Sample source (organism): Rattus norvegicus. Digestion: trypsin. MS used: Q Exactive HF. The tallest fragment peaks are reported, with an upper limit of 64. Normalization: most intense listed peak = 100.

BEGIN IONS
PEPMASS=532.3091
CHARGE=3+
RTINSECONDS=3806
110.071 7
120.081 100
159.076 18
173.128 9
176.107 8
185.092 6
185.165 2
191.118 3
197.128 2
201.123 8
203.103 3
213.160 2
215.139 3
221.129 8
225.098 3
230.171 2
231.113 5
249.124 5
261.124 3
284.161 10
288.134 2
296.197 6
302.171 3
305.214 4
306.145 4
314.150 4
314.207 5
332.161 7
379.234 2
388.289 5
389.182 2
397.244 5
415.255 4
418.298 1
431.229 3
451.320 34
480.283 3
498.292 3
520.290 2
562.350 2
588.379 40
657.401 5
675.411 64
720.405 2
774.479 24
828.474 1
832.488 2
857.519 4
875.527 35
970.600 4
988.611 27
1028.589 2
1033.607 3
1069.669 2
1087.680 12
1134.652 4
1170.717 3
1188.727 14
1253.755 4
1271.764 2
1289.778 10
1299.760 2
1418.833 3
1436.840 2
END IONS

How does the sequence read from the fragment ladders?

The precursor is at m/z 532.3091, its charge is 3+, and its neutral mass is 1593.905 Da.

y series | from C-terminus | start H2O + H+ (19.018):
y1 451.320: +432.302 = K(+304.21)
y2 588.379: +137.059 = H
y3 675.411: +87.032 = S
y4 774.479: +99.068 = V
y5 875.527: +101.048 = T
y6 988.611: +113.084 = L/I
y7 1087.680: +99.069 = V
y8 1188.727: +101.047 = T
y9 1289.778: +101.051 = T
y10 1436.840: +147.062 = F
From the end of the y ladder to the whole peptide (MH+): 158.07 = a mass that would fit A + S, or G + T

b series, read from the N-terminus, beginning at a proton (1.007):
b2 159.076: +158.069 = a mass that would fit A + S, or G + T
b3 306.145: +147.069 = F

Partial sequence: {158.069}FTTVLTVSHK(tmtpro). Mass does not tell L from I, so L stands for either.

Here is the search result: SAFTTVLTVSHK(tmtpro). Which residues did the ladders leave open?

The gap of 158.069 is SA, calculated 158.069.
Its calculated mass is 1593.905 Da, and the precursor gives 1593.905.

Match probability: 0.99
Fragment matches:
| m/z | ion |
|---|---|
| 110.071 | imm(H) |
| 120.081 | imm(F) |
| 159.076 | b2 |
| 173.128 | int TV-CO |
| 185.092 | int TT-H2O |
| 185.165 | int VL-CO |
| 197.128 | int LT-H2O |
| 201.123 | int TV |
| 203.103 | int TT |
| 213.160 | int VL |
| 215.139 | int LT |
| 221.129 | int FT-CO |
| 225.098 | int SH |
| 231.113 | int FT-H2O |
| 249.124 | int FT |
| 284.161 | int TTV-H2O |
| 288.134 | b3-H2O |
| 296.197 | int TVL-H2O |
| 302.171 | int TTV |
| 305.214 | whole tag |
| 306.145 | b3 |
| 314.207 | int TVL |
| 379.234 | y4-NH3++ |
| 389.182 | b4-H2O |
| 415.255 | int TTVL |
| 451.320 | y1 |
| 588.379 | y2 |
| 657.401 | y3-H2O |
| 675.411 | y3 |
| 774.479 | y4 |
| 857.519 | y5-H2O |
| 875.527 | y5 |
| 970.600 | y6-H2O |
| 988.611 | y6 |
| 1069.669 | y7-H2O |
| 1087.680 | y7 |
| 1170.717 | y8-H2O |
| 1188.727 | y8 |
| 1271.764 | y9-H2O |
| 1289.778 | y9 |
| 1418.833 | y10-H2O |
| 1436.840 | y10 |